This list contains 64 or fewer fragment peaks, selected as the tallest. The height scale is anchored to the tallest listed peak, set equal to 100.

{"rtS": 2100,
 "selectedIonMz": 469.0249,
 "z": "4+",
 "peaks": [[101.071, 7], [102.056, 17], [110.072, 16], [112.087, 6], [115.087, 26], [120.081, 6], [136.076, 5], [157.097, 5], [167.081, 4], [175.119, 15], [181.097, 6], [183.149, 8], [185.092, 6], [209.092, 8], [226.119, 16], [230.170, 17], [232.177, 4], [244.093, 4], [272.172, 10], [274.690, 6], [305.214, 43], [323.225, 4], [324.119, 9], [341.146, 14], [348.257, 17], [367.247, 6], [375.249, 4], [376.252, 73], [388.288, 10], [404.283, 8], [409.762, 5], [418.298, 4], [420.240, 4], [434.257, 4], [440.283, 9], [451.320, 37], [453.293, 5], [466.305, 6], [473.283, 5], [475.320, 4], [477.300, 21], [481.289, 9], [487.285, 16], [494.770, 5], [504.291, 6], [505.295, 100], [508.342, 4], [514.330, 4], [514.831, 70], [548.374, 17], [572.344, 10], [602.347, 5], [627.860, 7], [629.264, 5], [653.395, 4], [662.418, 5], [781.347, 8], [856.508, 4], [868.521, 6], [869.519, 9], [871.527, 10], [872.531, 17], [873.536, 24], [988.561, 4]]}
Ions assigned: y1 +K(+304.21) (451.320) | y2 +P (548.374) | y2^2 (274.690) | y3 +N (662.418) | y4^2 +R (409.762) | y5^2 +I (466.305) | y6^2 +P (514.831) | y7^2 +D (572.344) | b1 +(+304.21)-A (376.252) | b2 +E (505.295) | b3 +P (602.347) | y8-NH3^2 (627.860) | b2-H2O (487.285) | a1 (348.257) | a2 (477.300) | internal PQ (226.119) | internal QD (244.093) | internal PQD (341.146) | internal PIR (367.247) | internal PIRN (481.289) | imm Q (101.071) | imm E (102.056) | imm R-NH3 (112.087) | intact tag (305.214)
Shortlist:
  (+304.21)-AEPQDPIRNPK(+304.21) (99%)
Modifications: a TMTpro tag on the N-terminus and a TMTpro tag on K11 | Molecular formula: C70[13C]14H139N19[15N]4O24 | Calculated mass: 1872.0714 Da | Precursor error: -0.5 ppm | Share of listed intensity explained: 62% | Bond coverage: 10 of 10 | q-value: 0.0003 | Order not fixed by the main ion series: none

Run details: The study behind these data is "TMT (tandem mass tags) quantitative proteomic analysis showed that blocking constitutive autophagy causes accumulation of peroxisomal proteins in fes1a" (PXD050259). Biological source: Arabidopsis thaliana. Nine-day-old seedlings were lysed in SDT buffer, digested with trypsin by FASP, and 100 µg peptides per sample were TMT-labelled. The pooled peptides were fractionated and analysed by LC-MS/MS on a Q Exactive HF. Recorded for this sample: material: seedlings; medium: MS solid medium. Proteins were digested with trypsin. Mass spectrometer: Q Exactive HF. Fragmentation method: HCD.